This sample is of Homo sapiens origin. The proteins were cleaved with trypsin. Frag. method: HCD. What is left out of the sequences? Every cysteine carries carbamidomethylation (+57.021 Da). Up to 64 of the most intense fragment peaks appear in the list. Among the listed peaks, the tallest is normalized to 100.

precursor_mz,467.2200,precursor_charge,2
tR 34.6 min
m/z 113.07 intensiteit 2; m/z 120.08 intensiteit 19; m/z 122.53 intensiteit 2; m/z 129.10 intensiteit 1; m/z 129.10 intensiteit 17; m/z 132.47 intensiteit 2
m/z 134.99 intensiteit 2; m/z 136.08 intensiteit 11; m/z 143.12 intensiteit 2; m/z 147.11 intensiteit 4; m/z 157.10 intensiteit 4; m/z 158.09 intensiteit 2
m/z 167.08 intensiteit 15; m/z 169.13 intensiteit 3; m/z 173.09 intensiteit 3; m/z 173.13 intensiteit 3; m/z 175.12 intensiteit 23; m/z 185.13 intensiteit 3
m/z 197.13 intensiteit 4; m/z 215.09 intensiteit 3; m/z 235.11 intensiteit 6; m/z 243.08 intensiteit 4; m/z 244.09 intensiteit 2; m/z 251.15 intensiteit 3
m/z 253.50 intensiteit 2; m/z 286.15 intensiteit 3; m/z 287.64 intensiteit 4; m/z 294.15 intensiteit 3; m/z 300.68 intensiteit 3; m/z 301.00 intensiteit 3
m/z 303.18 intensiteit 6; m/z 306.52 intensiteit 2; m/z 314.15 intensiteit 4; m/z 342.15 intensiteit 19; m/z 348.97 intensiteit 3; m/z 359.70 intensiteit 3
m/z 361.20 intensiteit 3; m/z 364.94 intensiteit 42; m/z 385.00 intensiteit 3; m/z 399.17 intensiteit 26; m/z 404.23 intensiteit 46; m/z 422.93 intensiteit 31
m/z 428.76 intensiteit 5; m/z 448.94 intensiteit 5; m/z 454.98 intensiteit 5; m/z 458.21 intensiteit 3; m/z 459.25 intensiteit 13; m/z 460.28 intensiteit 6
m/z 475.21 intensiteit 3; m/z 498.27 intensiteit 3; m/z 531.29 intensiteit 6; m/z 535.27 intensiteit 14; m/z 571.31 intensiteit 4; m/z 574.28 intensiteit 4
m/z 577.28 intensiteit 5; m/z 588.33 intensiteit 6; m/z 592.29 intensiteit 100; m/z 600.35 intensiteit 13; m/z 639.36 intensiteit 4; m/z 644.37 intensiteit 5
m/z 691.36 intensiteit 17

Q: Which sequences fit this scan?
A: [-17.0265]-QMVGMTQR, near certain, 99%

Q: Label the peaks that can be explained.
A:
y1 +R	175.12
y2 +Q	303.18
y3 +T	404.23
y4 +M	535.27
y5 +G	592.29
y6 +V	691.36
b2 +[-17.0265]-QM	243.08
b3 +V	342.15
b4 +G	399.17
y1-NH3	158.09
y2-NH3	286.15
y5-H2O	574.28
y5-H2O^2+	287.64
a2	215.09
a3	314.15
p-H2O^2+	458.21
int VG-CO	129.10
int VG	157.10

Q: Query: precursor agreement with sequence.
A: With a calculated m/z of 467.2177, the error comes to +5.0 ppm.

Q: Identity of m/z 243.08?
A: The m/z 243.08 peak is b2, meaning the first 2 residues (QM), charge 1+.

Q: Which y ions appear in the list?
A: y1, y2, y3, y4, y5 and y6.